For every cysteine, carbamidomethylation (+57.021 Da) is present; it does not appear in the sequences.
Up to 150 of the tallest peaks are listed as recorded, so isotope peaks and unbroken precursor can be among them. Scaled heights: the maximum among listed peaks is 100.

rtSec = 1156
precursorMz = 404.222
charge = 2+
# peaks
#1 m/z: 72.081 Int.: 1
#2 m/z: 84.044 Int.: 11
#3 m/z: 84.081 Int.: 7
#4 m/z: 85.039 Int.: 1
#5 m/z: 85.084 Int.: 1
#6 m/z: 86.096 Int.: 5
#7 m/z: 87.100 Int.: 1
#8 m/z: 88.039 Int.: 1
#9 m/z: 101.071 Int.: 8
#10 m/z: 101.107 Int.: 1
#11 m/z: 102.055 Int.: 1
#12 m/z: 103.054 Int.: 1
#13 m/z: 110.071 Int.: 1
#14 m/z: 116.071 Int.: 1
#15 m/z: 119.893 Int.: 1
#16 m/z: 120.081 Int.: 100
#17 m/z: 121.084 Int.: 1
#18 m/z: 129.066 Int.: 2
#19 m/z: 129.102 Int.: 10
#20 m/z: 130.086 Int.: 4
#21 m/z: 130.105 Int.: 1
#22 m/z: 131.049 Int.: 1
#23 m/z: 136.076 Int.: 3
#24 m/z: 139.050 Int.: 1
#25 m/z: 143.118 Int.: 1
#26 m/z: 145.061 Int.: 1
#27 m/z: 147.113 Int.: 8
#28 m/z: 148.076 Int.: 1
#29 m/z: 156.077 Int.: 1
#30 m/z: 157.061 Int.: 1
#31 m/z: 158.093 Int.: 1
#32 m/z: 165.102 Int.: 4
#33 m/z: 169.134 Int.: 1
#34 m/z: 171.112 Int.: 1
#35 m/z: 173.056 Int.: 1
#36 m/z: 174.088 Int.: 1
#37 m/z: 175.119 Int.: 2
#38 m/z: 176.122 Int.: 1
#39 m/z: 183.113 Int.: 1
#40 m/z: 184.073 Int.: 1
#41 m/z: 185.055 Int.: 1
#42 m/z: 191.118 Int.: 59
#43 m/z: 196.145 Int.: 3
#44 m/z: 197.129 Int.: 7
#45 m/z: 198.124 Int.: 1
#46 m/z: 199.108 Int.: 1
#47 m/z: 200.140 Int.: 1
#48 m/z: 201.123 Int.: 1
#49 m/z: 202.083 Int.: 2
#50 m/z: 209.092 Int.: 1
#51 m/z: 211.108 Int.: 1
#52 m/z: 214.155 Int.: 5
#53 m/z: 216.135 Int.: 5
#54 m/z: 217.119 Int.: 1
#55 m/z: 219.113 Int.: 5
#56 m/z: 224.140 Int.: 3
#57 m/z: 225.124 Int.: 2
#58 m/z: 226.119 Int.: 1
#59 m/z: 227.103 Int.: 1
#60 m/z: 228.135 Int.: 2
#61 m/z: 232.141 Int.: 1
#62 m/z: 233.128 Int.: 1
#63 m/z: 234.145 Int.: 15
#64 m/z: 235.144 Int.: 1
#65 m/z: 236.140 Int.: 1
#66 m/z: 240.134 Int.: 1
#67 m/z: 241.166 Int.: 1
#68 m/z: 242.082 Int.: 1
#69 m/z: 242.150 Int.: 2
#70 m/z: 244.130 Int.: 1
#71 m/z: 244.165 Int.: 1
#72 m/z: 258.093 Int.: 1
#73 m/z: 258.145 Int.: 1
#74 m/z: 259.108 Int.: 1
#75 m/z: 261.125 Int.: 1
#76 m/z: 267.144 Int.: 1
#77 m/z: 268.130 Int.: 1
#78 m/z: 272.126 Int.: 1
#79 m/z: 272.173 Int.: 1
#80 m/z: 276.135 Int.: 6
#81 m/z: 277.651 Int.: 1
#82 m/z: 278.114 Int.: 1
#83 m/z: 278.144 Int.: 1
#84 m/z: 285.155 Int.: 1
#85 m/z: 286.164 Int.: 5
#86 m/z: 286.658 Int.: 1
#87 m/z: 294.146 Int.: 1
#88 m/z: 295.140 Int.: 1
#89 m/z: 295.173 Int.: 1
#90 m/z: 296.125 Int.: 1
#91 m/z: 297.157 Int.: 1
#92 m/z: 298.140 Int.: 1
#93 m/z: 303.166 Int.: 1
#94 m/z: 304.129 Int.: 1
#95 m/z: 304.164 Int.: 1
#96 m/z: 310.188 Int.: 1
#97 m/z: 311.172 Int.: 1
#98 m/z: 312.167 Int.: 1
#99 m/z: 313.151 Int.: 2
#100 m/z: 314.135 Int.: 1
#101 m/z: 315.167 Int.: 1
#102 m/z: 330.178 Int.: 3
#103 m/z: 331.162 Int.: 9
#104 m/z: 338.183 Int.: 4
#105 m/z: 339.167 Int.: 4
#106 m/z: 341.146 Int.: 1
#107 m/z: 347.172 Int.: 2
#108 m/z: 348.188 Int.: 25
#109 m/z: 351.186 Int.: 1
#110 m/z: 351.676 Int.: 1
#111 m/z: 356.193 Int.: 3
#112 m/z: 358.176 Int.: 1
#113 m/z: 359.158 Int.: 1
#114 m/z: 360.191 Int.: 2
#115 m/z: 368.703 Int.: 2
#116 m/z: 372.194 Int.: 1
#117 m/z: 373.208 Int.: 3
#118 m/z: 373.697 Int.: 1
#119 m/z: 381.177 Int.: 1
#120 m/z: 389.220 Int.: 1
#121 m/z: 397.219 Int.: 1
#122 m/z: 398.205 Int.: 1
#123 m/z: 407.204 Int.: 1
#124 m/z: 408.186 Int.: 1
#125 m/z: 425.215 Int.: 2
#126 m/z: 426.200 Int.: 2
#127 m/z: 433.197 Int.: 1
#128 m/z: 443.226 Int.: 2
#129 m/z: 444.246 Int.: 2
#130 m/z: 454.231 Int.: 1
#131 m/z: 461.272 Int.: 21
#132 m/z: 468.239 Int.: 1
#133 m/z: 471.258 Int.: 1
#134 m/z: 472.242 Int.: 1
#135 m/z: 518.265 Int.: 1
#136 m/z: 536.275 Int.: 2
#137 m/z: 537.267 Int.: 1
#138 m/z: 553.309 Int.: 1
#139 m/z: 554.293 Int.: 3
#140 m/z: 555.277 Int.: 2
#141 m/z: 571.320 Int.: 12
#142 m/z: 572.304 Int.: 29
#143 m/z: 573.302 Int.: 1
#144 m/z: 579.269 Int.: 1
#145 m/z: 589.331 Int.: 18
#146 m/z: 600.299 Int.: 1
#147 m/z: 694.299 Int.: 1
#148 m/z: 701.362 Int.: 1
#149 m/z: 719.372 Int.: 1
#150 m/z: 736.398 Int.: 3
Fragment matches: 84.044 is imm Q-17, 84.081 is imm K-17, 85.084 is imm K-17 iso1, 86.096 is imm L/I, 87.100 is imm L/I iso1, 101.071 is imm Q, 101.107 is imm K, 120.081 is imm F, 121.084 is imm F iso1, 129.102 is y1-18, 130.086 is y1-17, 130.105 is y1-18 iso1, 147.113 is y1, 174.088 is int. NS-28, 184.073 is int. NS-18, 191.118 is a2, 200.140 is int. IN-28, 202.083 is int. NS, 214.155 is int. QI-28, 216.135 is y2-18, 217.119 is y2-17, 219.113 is b2, 228.135 is int. IN, 234.145 is y2, 242.150 is int. QI, 276.135 is int. FQ, 286.164 is y5-18^2, 286.658 is y5-17^2, 295.173 is y5^2, 297.157 is int. INS-18, 315.167 is int. INS, 330.178 is y3-18, 331.162 is y3-17, 347.172 is b3, 348.188 is y3, 356.193 is int. QIN, 360.191 is y6-17^2, 368.703 is y6^2, 389.220 is int. FQI, 443.226 is b4-17, 444.246 is y4-17, 461.272 is y4, 571.320 is y5-18, 572.304 is y5-17, 573.302 is y5-17 iso1, 589.331 is y5, 719.372 is y6-17, 736.398 is y6
Call: AFQINSK
P(correct): 99%
Modified residues: none; Chemical formula: C36H58N10O11; Calculated mass: 806.4287 Da; Share of listed intensity explained: 81%; Cleavages seen: 6 of 6; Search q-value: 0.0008; Source protein: Protein TRIGALACTOSYLDIACYLGLYCEROL 2 (KIW84_020685, A0A9D5B2Y1); Residues: 120-126; Protein's organism: Pisum sativum; Observed mass: 806.429 Da

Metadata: The sample was prepared from Lathyrus oleraceus. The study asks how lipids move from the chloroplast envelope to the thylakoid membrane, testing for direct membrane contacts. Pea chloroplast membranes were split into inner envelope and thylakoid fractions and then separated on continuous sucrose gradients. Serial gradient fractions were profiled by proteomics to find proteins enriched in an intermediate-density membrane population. The sample: material: chloroplast membrane fraction; extract: sucrose gradient membrane fraction, in-gel tryptic digest. The peptides result from digestion with trypsin. Note that the instrument was Orbitrap Eclipse.